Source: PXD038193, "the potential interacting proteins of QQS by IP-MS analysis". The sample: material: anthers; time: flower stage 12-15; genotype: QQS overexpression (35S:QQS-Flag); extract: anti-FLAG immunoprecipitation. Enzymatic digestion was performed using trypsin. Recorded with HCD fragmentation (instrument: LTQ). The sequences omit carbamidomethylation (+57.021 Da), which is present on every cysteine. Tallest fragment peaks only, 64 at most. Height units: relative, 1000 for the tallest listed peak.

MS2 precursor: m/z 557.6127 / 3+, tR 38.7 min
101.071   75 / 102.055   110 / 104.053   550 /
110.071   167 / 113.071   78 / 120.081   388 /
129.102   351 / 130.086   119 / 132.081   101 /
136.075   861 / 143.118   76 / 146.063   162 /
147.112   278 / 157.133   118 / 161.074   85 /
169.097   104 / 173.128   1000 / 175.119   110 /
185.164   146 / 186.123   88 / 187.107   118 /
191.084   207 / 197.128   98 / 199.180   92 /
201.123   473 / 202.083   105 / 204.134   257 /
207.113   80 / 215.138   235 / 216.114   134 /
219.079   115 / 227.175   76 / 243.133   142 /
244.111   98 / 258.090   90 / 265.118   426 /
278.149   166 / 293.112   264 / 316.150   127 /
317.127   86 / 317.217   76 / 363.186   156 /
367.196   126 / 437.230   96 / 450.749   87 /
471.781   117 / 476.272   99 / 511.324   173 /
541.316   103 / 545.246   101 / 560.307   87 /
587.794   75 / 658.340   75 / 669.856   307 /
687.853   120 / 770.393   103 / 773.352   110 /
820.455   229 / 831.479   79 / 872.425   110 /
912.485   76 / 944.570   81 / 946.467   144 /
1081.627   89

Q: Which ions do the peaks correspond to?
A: y1 (147.112), y3 (363.186), y4 (476.272), y7 (831.479), y8 (944.570), y9 (1081.627), y9++ (541.316), y11++ (669.856), y13++ (770.393), b2 (219.079), y1-H2O (129.102), y1-NH3 (130.086), a2 (191.084), immonium E (102.055), immonium M (104.053), immonium H (110.071)

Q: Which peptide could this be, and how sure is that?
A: MSNPCHIELILSEK
P(correct): 0.99

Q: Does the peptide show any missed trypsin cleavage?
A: The peptide contains none.

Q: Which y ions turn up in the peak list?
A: y1, y3, y4, y7, y8, y9, y11 and y13.

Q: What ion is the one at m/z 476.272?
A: Peak at m/z 476.272, assigned y4: the last 4 residues (LSEK), charge 1+.

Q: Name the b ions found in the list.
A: b2.